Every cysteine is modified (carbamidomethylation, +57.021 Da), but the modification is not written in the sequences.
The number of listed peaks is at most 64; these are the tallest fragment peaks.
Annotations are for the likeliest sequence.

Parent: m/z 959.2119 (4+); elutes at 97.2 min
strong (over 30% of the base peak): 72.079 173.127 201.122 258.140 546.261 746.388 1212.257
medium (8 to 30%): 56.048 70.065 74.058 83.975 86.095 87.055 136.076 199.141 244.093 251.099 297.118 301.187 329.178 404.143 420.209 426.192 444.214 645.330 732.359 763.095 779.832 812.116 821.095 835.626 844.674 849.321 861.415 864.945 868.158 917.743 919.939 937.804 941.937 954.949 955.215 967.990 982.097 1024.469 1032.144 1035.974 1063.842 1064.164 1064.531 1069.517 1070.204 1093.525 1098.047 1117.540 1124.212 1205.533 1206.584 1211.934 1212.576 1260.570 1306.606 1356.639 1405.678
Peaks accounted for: 546.261 (y5) | 645.330 (y6 +V) | 746.388 (y7 +T) | 861.415 (y8 +D) | 1024.469 (y9 +Y) | 919.939 (y16^2) | 1069.517 (y27^3) | 1211.934 (y32^3) | 201.122 (b2 +SL) | 258.140 (b3 +G) | 329.178 (b4 +A) | 444.214 (b5 +D) | 941.937 (b17^2) | 1306.606 (b23^2) | 1405.678 (b25^2 +VV) | 1063.842 (b28^3 +YDT) | 967.990 (y17-17^2) | 426.192 (b5-18) | 173.127 (a2) | 301.187 (a4) | 954.949 (p-17^4) | 244.093 (int. EN) | 70.065 (imm(P)) | 72.079 (imm(V)) | 86.095 (imm(L/I)) | 87.055 (imm(N)) | 136.076 (imm(Y))
Likeliest peptide: SLGADLAIDYTKENFEDLPEKFDVVYDTVGQADR
Assignment confidence: 0.90
Formula: C170H257N41O60
Precursor mass error: -3.5 ppm
Matched intensity: 56%
Bond coverage: 13 of 33
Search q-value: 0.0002
Precursor neutral mass: 3832.818 Da

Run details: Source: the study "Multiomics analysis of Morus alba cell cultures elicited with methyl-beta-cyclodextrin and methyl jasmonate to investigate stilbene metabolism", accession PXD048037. organism=Morus alba. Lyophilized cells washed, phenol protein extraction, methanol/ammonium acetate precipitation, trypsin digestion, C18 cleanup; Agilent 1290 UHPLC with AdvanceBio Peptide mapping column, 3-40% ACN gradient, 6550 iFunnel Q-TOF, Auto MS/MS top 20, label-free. The sample: material: suspension culture cells; extract: total protein, phenol extraction, tryptic digest; time: 72 h. For digestion, trypsin was used. The mass spectrometer used was 6550 iFunnel Q-TOF LC/MS, with CID as the fragmentation method.